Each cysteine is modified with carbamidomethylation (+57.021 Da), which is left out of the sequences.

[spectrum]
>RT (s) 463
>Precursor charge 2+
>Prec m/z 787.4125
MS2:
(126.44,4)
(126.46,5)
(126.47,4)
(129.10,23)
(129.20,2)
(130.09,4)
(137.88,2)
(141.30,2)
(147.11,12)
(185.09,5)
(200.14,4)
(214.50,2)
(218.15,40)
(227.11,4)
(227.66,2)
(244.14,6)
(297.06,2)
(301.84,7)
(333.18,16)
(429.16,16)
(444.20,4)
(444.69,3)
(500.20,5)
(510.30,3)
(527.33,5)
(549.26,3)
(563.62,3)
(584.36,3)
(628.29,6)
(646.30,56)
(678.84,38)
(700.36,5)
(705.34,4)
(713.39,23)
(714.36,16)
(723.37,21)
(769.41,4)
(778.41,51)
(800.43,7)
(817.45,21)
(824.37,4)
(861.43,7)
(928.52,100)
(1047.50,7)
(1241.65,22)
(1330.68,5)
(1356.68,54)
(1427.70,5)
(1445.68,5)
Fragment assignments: 147.11 y1 +K; 218.15 y2 +A; 333.18 y3 +D; 549.26 y5 +SE; 646.30 y6 +P; 861.43 y8 +SK; 1047.50 y10 +GE; 1330.68 y13 +LGL; 244.14 b2 +SR; 527.33 b5 +LGL; 584.36 b6 +G; 713.39 b7 +E; 800.43 b8 +S; 928.52 b9 +K; 1241.65 b12 +PSE; 1356.68 b13 +D; 678.84 b13^2; 1427.70 b14 +A; 714.36 b14^2; 129.10 y1-H2O; 130.09 y1-NH3; 200.14 y2-H2O; 444.20 y4-H2O; 628.29 y6-H2O; 227.11 b2-NH3; 510.30 b5-NH3; 705.34 b14-H2O^2; 778.41 prec-H2O^2; 185.09 internal-PS; 429.16 internal-PSED; 500.20 internal-PSEDA
Proposed peptide: SRLGLGESKPSEDAK
Confidence: high
Molecular formula: C65H112N20O25
Bond coverage: 10 of 14
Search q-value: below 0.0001
Source protein: ubiquitinyl hydrolase 1 (SMACR_02643, A0A8S9A397)
Precursor neutral mass: 1572.810 Da
Order not shown by the fragments: S1-R2, L3-L5, S11-E12

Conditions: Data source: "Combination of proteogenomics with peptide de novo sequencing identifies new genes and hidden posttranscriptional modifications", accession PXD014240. Organism of origin: Sordaria macrospora. Sample details: strain: R19027 (wild type); genotype: wild type; genome: PRJNA391581; material: mycelium; time: 7 days; medium: BMM liquid medium; method: trypsin digestion, pH 8. The digesting enzyme was trypsin.